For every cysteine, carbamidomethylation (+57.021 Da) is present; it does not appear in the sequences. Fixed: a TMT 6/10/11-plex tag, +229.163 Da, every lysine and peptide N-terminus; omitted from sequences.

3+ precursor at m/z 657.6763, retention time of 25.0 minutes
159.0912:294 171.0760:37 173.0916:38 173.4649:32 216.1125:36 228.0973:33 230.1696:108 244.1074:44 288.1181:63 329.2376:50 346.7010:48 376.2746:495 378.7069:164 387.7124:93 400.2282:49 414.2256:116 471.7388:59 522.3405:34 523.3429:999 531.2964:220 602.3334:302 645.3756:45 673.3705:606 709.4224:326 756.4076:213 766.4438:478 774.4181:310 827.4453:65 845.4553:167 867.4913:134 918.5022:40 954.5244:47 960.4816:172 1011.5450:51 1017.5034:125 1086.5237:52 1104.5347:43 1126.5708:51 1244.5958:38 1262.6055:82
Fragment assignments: y1+ +K 376.2746; y2+ +F 523.3429; y3+ +W 709.4224; y4+ +G 766.4438; y5+ +T 867.4913; y6+ +S 954.5244; y7+ +G 1011.5450; y8+ +D 1126.5708; b1+ +V 329.2376; b3+ +SD 531.2964; b4+ +A 602.3334; b5+ +A 673.3705; b6+ +T 774.4181; b7+ +A 845.4553; b8+ +D 960.4816; b9+ +G 1017.5034; b10+ +S 1104.5347; b12+ +TG 1262.6055; y3-NH3++ 346.7010; b6-H2O+ 756.4076; b7-H2O+ 827.4453; b10-H2O+ 1086.5237; b12-H2O+ 1244.5958; a5+ 645.3756; internal-AT 173.0916; internal-GW-CO 216.1125; internal-GW 244.1074; internal-TAD 288.1181; immonium W 159.0912; cleaved tag 230.1696
Shortlist:
  VSDAATADGSTGWFK	near certain
Elemental formula: C82[13C]8H137N19[15N]2O28; Calculated mass: 1970.0151 Da; Precursor mass error: -4.1 ppm; Explained intensity: 90%; Cleavages seen: 13 of 14; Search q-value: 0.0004; From protein: lytic cellulose monooxygenase (C4-dehydrogenating) (CTHT_0022130, G0S408); Location: 109-123; Protein's organism: Chaetomium thermophilum; Order not shown by the fragments: S2-D3

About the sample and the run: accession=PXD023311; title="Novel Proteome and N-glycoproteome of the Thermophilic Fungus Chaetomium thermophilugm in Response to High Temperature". Species of origin: Thermochaetoides thermophila. Conditions of this sample: strain: CGMCC 3.17990; material: mycelium; medium: CCM medium; time: 3 days growth; temperature: 30, 50 and 55 °C mixed in one TMT set; fraction: 2. Digestion of the proteins employed trypsin. Acquisition details: instrument Q Exactive Plus, fragmentation HCD.